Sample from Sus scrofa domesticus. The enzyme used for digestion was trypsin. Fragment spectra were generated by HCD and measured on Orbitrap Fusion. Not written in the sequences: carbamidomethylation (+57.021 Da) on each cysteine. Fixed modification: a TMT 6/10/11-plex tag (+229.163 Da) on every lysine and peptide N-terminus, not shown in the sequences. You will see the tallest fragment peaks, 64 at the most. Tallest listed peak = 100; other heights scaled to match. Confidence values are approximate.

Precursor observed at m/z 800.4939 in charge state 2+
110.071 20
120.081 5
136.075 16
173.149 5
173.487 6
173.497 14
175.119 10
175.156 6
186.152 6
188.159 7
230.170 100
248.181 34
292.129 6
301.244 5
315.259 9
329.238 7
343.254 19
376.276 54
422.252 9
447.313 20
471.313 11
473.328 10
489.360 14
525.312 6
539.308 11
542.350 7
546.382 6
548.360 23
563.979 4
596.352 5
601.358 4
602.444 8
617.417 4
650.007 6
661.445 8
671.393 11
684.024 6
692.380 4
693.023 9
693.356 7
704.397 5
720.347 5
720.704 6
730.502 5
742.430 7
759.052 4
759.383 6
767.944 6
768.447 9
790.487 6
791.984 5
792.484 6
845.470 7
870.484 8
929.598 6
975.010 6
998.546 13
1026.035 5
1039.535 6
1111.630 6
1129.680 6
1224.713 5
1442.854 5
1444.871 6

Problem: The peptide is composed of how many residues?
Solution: Residues: 10.

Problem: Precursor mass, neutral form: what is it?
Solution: In daltons, 1598.973, from (m/z − 1.00728) × 2.

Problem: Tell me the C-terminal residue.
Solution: Lysine (K).

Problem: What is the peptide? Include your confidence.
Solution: {"LQAEAQQLLK": 0.99}

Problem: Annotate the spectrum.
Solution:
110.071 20 ?
120.081 5 ?
136.075 16 ?
173.149 5 ?
173.487 6 ?
173.497 14 ?
175.119 10 ?
175.156 6 ?
186.152 6 ?
188.159 7 ?
230.170 100 cleaved tag
248.181 34 ?
292.129 6 ?
301.244 5 ?
315.259 9 a1
329.238 7 ?
343.254 19 b1
376.276 54 y1
422.252 9 ?
447.313 20 ?
471.313 11 b2
473.328 10 ?
489.360 14 y2
525.312 6 ?
539.308 11 ?
542.350 7 b3
546.382 6 ?
548.360 23 ?
563.979 4 ?
596.352 5 ?
601.358 4 ?
602.444 8 y3
617.417 4 ?
650.007 6 ?
661.445 8 ?
671.393 11 b4
684.024 6 ?
692.380 4 ?
693.023 9 ?
693.356 7 ?
704.397 5 ?
720.347 5 ?
720.704 6 ?
730.502 5 y4
742.430 7 b5
759.052 4 ?
759.383 6 ?
767.944 6 ?
768.447 9 ?
790.487 6 ?
791.984 5 prec-NH3(2+)
792.484 6 prec-NH3(2+)+i
845.470 7 ?
870.484 8 b6
929.598 6 y6
975.010 6 ?
998.546 13 b7
1026.035 5 ?
1039.535 6 ?
1111.630 6 b8
1129.680 6 y8
1224.713 5 b9
1442.854 5 ?
1444.871 6 ?